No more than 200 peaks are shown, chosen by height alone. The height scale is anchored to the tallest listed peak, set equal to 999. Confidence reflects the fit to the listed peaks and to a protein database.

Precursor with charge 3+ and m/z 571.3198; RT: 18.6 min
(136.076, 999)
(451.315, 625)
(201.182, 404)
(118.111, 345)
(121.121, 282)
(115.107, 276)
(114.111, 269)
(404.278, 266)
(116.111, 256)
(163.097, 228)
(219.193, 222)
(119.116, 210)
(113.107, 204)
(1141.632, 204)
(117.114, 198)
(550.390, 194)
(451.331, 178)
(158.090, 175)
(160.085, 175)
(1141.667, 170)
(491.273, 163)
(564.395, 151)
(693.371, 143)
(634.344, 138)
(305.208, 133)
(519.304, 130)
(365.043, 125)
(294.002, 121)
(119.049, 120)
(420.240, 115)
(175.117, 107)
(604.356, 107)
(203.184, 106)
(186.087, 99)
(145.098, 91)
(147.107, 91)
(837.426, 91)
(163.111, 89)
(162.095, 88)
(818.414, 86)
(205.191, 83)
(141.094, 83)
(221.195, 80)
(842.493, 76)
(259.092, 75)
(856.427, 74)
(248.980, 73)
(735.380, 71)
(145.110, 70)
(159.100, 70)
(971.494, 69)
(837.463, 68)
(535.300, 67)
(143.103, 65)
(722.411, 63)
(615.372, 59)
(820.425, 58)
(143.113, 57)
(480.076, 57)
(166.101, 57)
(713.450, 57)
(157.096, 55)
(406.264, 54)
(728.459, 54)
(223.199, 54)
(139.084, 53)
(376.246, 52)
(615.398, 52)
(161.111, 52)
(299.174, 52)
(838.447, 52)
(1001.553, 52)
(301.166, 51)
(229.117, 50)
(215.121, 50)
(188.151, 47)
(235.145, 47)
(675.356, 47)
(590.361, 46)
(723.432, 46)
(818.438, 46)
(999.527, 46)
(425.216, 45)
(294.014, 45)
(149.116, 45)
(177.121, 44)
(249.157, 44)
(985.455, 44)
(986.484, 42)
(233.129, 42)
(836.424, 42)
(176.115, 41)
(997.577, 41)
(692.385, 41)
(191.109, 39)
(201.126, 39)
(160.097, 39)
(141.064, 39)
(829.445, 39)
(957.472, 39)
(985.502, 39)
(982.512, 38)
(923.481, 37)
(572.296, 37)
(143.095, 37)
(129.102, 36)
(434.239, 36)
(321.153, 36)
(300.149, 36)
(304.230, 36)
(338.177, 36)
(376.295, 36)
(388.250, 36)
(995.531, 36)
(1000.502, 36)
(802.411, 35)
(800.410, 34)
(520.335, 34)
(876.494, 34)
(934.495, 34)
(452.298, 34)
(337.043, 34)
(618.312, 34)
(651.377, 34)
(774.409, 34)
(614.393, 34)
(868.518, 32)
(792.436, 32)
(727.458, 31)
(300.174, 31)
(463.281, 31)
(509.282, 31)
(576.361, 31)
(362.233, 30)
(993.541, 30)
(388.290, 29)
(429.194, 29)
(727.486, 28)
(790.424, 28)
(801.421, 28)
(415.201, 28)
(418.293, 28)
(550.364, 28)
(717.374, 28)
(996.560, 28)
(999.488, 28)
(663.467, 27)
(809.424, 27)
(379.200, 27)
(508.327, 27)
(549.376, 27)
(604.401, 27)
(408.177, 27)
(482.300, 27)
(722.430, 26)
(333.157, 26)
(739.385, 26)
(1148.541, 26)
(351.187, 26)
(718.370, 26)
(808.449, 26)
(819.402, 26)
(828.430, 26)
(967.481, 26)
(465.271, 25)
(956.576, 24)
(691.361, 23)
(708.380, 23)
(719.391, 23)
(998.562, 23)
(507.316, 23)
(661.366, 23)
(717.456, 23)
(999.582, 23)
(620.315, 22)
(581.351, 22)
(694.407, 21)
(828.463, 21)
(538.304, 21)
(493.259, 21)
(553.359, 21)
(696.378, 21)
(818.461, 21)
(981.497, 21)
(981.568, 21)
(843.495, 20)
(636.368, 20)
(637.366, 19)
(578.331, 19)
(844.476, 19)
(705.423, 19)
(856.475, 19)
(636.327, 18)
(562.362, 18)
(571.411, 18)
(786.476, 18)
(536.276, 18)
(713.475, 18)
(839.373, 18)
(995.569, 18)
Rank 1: (itraq8)-VDDTTYYVK(itraq8)
How sure: strong
Also possible: -
Molecular formula: C64[13C]14H122N16[15N]2O24; Monoisotopic mass: 1710.9290 Da; Bonds covered: 7 of 8; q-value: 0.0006; Precursor neutral mass: 1710.938 Da; Residues the ladder does not order: D3-T4
Peak annotations:
reporter	113.107
reporter	114.111
reporter	115.107
reporter	116.111
reporter	117.114
reporter	118.111
reporter	119.116
reporter	121.121
imm. Y	136.076
intact tag	305.208
b1+	404.278
y1+	451.315
b2+	519.304
y2+	550.390
y3+	713.450
b4-H2O+	717.374
b4+	735.380
b5-H2O+	818.414
b5+	836.424
a6+	971.494
b6+	999.488

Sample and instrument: The sample material stems from Thermococcus eurythermalis. Sample conditions: strain: A501; material: cells; medium: Thermococcales rich medium; genome: CP008887-CP008888. The proteins had been digested by trypsin. What were the spectra measured on? TripleTOF 5600.